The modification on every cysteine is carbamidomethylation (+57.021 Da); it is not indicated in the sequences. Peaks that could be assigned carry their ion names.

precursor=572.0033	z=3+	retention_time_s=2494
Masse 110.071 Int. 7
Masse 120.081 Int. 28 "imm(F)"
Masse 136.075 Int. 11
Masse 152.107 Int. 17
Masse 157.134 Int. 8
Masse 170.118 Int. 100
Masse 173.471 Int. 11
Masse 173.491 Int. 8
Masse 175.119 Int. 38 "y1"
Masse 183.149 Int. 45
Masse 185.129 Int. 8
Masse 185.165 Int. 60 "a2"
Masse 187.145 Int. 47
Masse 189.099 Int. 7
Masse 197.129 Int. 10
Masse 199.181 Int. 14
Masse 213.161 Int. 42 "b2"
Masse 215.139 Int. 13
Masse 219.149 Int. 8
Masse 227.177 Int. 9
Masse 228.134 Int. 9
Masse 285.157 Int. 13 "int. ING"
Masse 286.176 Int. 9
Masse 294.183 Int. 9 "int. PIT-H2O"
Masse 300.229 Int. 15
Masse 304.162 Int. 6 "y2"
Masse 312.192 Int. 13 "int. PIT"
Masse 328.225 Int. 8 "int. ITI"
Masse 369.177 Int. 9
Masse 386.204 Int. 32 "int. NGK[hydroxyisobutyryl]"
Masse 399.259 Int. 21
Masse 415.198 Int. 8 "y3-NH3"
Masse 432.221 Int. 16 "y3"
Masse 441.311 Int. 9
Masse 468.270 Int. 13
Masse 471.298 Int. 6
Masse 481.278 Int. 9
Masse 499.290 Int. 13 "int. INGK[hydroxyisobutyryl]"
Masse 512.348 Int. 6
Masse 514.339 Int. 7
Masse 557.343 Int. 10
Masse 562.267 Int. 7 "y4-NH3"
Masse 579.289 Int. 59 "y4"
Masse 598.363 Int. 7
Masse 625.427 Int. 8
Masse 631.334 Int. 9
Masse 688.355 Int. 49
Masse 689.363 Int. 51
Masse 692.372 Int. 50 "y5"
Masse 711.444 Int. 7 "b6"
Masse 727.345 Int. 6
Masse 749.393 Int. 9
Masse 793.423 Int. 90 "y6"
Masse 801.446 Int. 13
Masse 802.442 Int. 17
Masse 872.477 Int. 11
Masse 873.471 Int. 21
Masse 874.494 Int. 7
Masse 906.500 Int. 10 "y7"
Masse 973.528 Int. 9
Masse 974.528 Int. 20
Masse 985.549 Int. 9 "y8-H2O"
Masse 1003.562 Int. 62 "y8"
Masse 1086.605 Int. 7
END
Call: LVINGK[hydroxyisobutyryl]PITIFQER
Posterior probability: 90%
Modified residues: hydroxyisobutyrylation on K6; Molecular formula: C79H132N20O22; Error: +3.2 ppm; Cleavages seen: 9 of 13; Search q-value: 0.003; Observed mass: 1712.988 Da; Residues whose order the peaks leave open: L1-V2, I3-K6

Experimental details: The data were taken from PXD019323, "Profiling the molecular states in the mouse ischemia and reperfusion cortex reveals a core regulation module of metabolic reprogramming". Origin (species): Mus musculus. Digestion was done with trypsin. Mass spectrometer Q Exactive Plus, fragmentation HCD.